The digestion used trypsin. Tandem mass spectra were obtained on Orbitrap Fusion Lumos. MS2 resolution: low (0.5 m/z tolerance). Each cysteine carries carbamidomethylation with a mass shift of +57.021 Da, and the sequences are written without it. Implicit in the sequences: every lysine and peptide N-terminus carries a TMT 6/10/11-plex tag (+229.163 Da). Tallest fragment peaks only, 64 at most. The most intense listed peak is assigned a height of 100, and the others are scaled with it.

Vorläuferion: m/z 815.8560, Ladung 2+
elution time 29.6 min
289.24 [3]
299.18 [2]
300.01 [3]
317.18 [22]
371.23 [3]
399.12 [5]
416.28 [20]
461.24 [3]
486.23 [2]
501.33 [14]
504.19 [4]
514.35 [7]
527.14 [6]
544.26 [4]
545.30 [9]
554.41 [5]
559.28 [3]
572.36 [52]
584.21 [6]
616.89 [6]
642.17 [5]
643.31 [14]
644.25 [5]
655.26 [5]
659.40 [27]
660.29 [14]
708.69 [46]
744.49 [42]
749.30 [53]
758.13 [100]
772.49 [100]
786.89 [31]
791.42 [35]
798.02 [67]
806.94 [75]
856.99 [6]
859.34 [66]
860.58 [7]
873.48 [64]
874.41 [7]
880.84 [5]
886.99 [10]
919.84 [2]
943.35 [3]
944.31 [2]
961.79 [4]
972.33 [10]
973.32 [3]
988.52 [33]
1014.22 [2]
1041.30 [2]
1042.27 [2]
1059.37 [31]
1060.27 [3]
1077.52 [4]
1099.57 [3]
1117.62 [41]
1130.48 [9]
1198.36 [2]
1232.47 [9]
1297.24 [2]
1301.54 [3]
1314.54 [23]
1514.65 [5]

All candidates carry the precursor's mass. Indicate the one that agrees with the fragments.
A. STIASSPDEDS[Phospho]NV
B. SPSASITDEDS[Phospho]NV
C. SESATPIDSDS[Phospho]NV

The answer is B. Per candidate, the matched b and y ions number 10 for A, 18 for B and 6 for C.

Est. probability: 0.99
What each peak is:
  289.24 a1
  317.18 b1
  399.12 y3
  416.28 y4-H3PO4
  501.33 b3
  514.35 y4
  545.30 y5-H3PO4
  554.41 b4-H2O
  572.36 b4
  643.31 y5
  644.25 y5 isotope
  659.40 b5
  758.13 y6
  772.49 b6
  806.94 parent-H2O^2
  859.34 y7
  873.48 b7
  972.33 y8
  973.32 y8 isotope
  988.52 b8
  1059.37 y9
  1060.27 y9 isotope
  1099.57 b9-H2O
  1117.62 b9
  1130.48 y10
  1232.47 b10
  1301.54 b11-H3PO4
  1314.54 y12